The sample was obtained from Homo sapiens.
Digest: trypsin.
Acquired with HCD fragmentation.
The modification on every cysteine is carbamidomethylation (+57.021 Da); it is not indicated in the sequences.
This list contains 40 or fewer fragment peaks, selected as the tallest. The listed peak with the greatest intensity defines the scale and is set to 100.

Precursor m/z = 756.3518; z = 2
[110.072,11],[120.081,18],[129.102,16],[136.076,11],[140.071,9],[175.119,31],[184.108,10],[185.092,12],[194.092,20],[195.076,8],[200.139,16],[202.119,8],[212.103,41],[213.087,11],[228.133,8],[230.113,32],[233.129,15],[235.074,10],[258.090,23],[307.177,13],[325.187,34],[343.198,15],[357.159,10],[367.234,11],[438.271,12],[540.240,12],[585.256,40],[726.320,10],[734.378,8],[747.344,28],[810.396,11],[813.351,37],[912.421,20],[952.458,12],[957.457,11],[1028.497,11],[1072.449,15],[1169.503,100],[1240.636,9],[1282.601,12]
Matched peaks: y1 +R (175.119), y4 +SYD (540.240), y5 +W (726.320), y6 +S (813.351), y7 +V (912.421), y8 +C (1072.449), y9 +P (1169.503), y9^2+ (585.256), b2 +QT (230.113), b3 +L (343.198), b2-18 (212.103), b2-17 (213.087), b3-18 (325.187), a2 (202.119), precursor-18^2+ (747.344), internal PC (258.090), internal PCV (357.159), immonium Y (136.076)
Call: QTLPCVSWSYDR
ID confidence: 99%
PTMs: only the fixed ones
Elemental formula: C66H98N18O21S
Protein's organism: Homo sapiens